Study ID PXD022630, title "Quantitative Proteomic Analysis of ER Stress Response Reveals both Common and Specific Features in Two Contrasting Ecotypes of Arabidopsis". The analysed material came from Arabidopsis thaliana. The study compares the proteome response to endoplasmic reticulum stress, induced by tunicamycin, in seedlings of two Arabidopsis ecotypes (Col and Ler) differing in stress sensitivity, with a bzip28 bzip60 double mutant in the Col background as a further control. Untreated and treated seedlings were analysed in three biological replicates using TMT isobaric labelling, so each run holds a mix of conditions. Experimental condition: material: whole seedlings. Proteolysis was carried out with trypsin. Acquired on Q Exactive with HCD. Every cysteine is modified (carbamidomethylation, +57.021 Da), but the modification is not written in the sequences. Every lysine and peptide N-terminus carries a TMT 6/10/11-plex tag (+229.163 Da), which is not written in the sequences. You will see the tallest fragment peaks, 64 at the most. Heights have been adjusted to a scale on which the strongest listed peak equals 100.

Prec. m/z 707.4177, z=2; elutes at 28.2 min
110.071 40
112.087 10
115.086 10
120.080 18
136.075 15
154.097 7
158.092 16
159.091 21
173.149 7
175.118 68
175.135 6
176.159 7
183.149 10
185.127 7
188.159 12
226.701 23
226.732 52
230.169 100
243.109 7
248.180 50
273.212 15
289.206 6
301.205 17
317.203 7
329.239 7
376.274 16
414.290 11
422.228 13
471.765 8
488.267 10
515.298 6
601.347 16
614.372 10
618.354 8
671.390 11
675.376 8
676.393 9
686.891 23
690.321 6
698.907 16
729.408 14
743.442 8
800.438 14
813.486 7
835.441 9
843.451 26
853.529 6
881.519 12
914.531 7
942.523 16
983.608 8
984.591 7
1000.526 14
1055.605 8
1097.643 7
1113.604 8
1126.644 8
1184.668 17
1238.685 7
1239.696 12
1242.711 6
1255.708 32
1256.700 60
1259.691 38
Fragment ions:
whole tag 230.169
y1 175.118
b6 843.451
b4 601.347
y1-NH3 158.092
b7 942.523
precursor-NH3²⁺ 698.907
b5 729.408
R-NH3 immonium 112.087
b3 488.267
y9 983.608
b8 1055.605
b9 1126.644
a7 914.531
y7 813.486
b1 317.203
y10 1097.643
a1 289.206
Proposed peptide: SNGIQNVLALR
Confidence: near certain, 99%
Runners-up: none in contention
Mass error: -6.6 ppm; Intensity explained: 33%